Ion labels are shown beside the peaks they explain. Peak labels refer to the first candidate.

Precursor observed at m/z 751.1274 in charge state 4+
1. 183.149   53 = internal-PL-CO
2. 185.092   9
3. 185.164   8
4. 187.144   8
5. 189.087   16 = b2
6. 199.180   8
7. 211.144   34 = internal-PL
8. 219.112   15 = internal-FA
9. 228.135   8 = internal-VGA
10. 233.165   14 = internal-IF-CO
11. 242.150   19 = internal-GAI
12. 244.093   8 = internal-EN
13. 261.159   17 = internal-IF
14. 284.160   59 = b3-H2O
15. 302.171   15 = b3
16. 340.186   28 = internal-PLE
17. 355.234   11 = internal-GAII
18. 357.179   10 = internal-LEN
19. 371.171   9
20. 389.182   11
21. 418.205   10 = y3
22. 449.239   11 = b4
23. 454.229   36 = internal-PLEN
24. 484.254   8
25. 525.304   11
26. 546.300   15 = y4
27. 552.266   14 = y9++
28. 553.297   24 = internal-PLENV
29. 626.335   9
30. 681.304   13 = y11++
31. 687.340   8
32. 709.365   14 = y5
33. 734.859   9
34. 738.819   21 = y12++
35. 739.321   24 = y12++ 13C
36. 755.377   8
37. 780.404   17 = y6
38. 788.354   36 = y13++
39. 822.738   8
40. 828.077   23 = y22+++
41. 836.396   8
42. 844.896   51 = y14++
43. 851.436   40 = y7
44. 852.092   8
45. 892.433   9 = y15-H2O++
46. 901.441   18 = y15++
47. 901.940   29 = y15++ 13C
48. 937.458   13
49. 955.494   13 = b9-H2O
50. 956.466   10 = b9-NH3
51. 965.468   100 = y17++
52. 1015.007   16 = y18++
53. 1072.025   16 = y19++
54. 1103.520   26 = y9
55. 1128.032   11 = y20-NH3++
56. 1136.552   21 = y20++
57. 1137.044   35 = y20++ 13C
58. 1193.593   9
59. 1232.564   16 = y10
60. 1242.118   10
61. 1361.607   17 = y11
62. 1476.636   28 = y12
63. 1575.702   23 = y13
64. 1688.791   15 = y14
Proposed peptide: STIFAPLENVGAIIVDEEHDAAYKQDR [confident, 99%]
PTMs: none | Molecular formula: C132H205N35O45 | Theoretical neutral mass: 3000.4829 Da | Precursor error: -0.8 ppm | Intensity explained: 87% | Source protein: Replication restart protein PriA (priA, Q8KD67) | Neutral mass: 3000.480 Da | Order not fixed by the main ion series: S1-T2, P6-L7, G11-A12, H19-D20, Q25-R27

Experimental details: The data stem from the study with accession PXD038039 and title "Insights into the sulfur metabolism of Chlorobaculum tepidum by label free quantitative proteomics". In terms of species, the sample is from Chlorobaculum tepidum TLS. The sample: material: whole cell lysate; time: 40 hours post incubation. Proteolytic enzyme: trypsin. The method of fragmentation was HCD.